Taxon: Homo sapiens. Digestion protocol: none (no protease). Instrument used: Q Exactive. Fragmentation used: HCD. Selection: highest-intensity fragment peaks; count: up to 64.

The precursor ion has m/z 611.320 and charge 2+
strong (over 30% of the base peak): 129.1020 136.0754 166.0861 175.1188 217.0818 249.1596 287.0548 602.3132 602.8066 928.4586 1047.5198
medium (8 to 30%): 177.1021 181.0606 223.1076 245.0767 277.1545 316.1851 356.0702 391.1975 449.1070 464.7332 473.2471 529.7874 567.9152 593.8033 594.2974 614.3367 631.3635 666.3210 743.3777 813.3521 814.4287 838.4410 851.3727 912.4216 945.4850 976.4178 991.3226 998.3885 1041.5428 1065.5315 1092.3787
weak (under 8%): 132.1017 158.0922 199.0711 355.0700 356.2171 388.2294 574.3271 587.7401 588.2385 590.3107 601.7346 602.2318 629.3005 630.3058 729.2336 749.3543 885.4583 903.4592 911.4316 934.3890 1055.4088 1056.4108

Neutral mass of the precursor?
Mass (neutral) 1220.625 Da, computed as (m/z − 1.00728) × 2.

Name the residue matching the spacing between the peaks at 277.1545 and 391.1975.
The gap is 114.0430, which matches asparagine (N), residue mass 114.0429.

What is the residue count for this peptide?
It has 10 residues.

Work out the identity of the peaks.
136.0754 -> imm. Y | 602.8066 -> p-NH3 2+ | 249.1596 -> a2 | 928.4586 -> y8-NH3 | 175.1188 -> y1 | 602.3132 -> p-H2O 2+ | 1047.5198 -> b9 | 217.0818 -> internal ES | 316.1851 -> y5 2+ | 277.1545 -> b2 | 743.3777 -> y6-NH3 | 473.2471 -> y8 2+ | 614.3367 -> y5-NH3 | 529.7874 -> y9 2+ | 391.1975 -> b3 | 945.4850 -> y8 | 464.7332 -> y8-NH3 2+ | 631.3635 -> y5 | 1041.5428 -> y9-NH3 | 388.2294 -> y3 | 158.0922 -> y1-NH3 | 199.0711 -> internal ES-H2O

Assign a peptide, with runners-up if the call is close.
YLNAESRVNR
Confidence in the match: very high

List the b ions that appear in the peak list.
b2, b3 and b9.

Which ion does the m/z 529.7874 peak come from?
The ion observed at m/z 529.7874 is y9 2+. It represents the last 9 residues (LNAESRVNR), charge 2+.